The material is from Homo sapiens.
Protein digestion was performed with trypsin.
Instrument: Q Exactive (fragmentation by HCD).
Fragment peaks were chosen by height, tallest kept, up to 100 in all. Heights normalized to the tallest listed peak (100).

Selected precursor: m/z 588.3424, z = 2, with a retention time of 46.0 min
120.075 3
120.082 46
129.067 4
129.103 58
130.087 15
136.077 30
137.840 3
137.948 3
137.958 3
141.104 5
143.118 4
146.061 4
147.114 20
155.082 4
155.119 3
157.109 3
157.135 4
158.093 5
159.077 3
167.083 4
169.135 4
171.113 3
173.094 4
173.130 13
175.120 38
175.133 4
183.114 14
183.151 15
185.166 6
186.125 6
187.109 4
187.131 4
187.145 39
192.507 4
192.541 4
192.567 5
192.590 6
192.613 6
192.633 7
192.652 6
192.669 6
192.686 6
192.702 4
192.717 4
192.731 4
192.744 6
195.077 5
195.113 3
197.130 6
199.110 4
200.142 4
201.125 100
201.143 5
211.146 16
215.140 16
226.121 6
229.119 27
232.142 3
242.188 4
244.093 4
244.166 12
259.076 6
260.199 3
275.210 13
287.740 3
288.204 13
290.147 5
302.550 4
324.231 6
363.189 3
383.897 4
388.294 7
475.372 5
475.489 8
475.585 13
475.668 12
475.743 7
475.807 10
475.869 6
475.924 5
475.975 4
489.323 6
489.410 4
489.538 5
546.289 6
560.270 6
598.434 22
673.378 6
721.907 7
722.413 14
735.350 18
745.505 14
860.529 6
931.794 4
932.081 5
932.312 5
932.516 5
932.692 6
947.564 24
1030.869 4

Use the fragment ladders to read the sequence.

For precursor m/z 588.3424 and charge 2+: neutral mass 1174.670 Da.

From a start of water plus a proton (19.018), the y ions read from the C-terminal end:
y1 147.114: +128.096 = K
y2 275.210: +128.096 = K
y3 388.294: +113.084 = L/I
y5 598.434: +210.140 = a gap consistent with L/I + P
y6 745.505: +147.071 = F
y7 860.529: +115.024 = D
y8 947.564: +87.035 = S
Delta (MH+ - last y): 228.11 = a gap consistent with D + L/I, or E + V

Result: <228.11>SDF<210.140>LKK, incomplete where a mass is shown. L stands for leucine or isoleucine, which have the same mass.

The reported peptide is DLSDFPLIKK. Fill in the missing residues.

Gap 228.11 -> DL (228.111)
Gap 210.140 -> PL (210.137)
Calculated mass 1174.660 Da; observed 1174.670 Da.

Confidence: 99%
Peak labels: 120.082 -> F immonium, 129.103 -> y1-H2O, 130.087 -> y1-NH3, 147.114 -> y1, 201.125 -> a2, 229.119 -> b2, 275.210 -> y2, 324.231 -> int. PLI, 388.294 -> y3, 598.434 -> y5, 745.505 -> y6, 860.529 -> y7, 947.564 -> y8